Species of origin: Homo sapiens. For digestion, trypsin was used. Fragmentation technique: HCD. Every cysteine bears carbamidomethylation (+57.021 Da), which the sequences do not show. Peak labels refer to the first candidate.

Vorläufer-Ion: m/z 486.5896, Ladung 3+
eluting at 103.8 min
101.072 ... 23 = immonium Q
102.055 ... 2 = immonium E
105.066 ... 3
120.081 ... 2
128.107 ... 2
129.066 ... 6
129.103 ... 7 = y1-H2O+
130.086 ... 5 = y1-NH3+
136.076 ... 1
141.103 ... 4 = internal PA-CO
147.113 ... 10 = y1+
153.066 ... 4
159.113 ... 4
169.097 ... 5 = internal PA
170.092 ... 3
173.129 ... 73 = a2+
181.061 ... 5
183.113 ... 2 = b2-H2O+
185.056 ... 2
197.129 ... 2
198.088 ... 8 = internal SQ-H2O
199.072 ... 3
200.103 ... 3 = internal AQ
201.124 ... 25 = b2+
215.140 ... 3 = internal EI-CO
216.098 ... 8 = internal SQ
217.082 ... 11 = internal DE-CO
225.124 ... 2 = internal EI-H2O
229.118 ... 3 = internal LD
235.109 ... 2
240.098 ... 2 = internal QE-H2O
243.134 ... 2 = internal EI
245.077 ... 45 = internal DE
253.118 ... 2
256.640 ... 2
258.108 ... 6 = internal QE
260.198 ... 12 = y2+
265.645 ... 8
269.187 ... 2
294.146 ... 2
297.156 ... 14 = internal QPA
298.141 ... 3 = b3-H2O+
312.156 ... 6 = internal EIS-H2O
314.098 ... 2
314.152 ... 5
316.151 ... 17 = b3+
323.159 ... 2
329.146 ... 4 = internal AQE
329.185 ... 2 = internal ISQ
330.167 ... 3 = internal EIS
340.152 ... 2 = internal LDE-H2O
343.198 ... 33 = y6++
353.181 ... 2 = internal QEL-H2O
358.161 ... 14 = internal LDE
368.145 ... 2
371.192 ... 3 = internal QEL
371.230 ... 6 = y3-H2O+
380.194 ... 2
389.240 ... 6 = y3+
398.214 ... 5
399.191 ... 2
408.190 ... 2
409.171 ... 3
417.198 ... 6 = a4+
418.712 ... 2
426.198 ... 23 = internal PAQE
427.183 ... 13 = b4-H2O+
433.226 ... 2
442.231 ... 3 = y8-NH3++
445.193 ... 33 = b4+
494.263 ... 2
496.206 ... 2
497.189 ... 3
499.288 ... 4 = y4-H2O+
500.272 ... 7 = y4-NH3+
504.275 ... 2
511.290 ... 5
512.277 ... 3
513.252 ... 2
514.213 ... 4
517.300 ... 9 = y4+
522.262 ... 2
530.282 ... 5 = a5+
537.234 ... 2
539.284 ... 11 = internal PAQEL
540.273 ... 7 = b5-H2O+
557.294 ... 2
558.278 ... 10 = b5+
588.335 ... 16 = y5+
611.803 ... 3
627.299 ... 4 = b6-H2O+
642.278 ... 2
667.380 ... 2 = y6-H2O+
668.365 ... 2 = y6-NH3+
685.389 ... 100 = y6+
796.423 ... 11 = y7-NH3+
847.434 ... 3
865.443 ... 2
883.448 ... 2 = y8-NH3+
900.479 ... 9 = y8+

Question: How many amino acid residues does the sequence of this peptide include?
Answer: Number of residues: 13.

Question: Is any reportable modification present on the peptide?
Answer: No.

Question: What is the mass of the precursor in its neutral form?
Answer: A neutral mass of 1456.747 Da follows from (m/z − 1.00728) × 3.

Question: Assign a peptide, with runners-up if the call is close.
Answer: SLDEISQPAQELK
Confidence: almost certain
Could also be: none

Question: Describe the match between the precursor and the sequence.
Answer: Computed m/z 486.5876, giving +4.1 ppm error.